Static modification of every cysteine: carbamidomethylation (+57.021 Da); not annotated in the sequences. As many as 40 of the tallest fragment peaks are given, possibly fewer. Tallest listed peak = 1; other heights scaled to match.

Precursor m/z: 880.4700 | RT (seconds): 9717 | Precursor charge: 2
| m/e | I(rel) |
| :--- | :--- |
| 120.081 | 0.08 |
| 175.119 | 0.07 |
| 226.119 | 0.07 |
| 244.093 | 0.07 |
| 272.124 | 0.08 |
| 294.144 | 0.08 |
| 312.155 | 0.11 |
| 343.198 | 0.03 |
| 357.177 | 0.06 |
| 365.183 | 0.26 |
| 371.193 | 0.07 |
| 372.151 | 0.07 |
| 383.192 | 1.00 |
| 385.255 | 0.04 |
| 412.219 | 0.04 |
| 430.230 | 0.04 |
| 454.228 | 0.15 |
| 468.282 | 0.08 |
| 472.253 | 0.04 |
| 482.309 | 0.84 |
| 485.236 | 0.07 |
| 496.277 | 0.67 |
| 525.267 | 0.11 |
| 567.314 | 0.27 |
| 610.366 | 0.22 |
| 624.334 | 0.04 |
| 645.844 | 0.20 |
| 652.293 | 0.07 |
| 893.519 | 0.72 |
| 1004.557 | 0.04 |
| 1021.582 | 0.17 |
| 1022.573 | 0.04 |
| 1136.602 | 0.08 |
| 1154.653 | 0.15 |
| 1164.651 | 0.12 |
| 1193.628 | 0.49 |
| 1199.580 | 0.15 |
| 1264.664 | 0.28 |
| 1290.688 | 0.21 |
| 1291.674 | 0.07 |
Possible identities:
- [Gln->pyro-Glu]-QVTALAGDQPSVQPPLR (confident, 99%)
Chemical formula: C77H126N22O25; Source protein: Filamin-A (FLNA, P21333); Protein positions: 1737-1753; Species: Homo sapiens; Residues the ladder does not order: Q1-T3, P10-V12, P15-L16
Peak assignments:
y1	175.119
y3	385.255
y4	482.309
y5	610.366
y8	893.519
y9	1021.582
y10	1136.602
y11	1193.628
y12	1264.664
b3	312.155
b4	383.192
b5	496.277
b6	567.314
b7	624.334
y9-NH3	1004.557
b3-H2O	294.144
b4-H2O	365.183
a5	468.282
internal-QP	226.119
internal-DQ	244.093
internal-LAGD	357.177
internal-AGDQ	372.151
internal-QPSV	412.219

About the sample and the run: Sample organism: Homo sapiens. SILAC-labelled rho0 and 143B.TK- cells mixed; proteome analysed unfractionated or pH-fractionated; peptides fractionated and TiO2-enriched for phosphopeptides; ubiquitin remnant enrichment; shotgun LC-MS/MS on Q Exactive. Sample details: material: cells; strain: 143B.TK- and its rho0 derivative (mixed); method: SILAC labelling, Q Exactive; silac mix: rho0 cells versus parental 143B.TK- cells. Note that fragmentation was by HCD.